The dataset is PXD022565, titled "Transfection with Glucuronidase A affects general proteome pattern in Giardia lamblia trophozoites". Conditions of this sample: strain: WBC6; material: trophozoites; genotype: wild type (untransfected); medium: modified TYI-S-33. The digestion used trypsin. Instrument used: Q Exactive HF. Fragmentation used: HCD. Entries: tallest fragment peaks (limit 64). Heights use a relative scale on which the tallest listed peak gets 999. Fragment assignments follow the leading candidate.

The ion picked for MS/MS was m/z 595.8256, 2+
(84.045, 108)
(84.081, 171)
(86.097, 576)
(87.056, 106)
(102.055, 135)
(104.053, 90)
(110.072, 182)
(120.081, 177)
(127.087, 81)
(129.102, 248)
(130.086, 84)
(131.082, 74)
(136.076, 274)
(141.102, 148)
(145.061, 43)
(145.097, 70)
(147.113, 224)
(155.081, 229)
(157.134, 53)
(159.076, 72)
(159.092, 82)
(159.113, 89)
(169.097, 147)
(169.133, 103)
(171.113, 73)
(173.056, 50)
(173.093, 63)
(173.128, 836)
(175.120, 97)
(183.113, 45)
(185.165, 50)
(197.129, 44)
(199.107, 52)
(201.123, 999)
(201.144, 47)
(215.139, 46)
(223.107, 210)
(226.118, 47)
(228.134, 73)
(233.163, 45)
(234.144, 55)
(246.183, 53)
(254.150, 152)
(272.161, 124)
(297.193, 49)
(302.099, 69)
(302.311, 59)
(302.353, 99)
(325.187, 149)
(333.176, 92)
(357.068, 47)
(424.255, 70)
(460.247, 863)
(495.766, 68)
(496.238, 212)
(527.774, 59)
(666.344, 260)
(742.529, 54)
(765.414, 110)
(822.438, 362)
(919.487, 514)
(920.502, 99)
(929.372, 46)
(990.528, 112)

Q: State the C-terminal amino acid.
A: K, that is, lysine.

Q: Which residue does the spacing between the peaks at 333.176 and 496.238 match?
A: Observed 163.062, residue mass 163.063, matched to tyrosine (Y).

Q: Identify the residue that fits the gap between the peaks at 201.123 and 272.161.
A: Difference 71.038, in line with alanine (A) (residue mass 71.037).

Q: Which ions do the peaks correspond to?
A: 147.113 [y1 +K] | 333.176 [y3 +GE] | 496.238 [y4 +Y] | 666.344 [y6 +AV] | 765.414 [y7 +V] | 822.438 [y8 +G] | 919.487 [y9 +P] | 460.247 [y9^2+] | 990.528 [y10 +A] | 495.766 [y10^2+] | 201.123 [b2 +SL] | 272.161 [b3 +A] | 129.102 [y1-H2O] | 130.086 [y1-NH3] | 183.113 [b2-H2O] | 254.150 [b3-H2O] | 173.128 [a2] | 127.087 [PG-CO internal] | 141.102 [AP-CO internal] | 155.081 [PG internal] | 169.097 [AP internal] | 171.113 [VA internal] | 226.118 [APG internal] | 228.134 [GVA internal] | 325.187 [APGV internal] | 424.255 [PGVAV internal] | 84.045 [E-H2O immonium] | 84.081 [K-NH3 immonium] | 86.097 [L/I immonium] | 102.055 [E immonium] | 136.076 [Y immonium]

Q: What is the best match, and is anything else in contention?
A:
1. SLAPGVAVYGEK (99%)

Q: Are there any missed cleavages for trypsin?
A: No, none.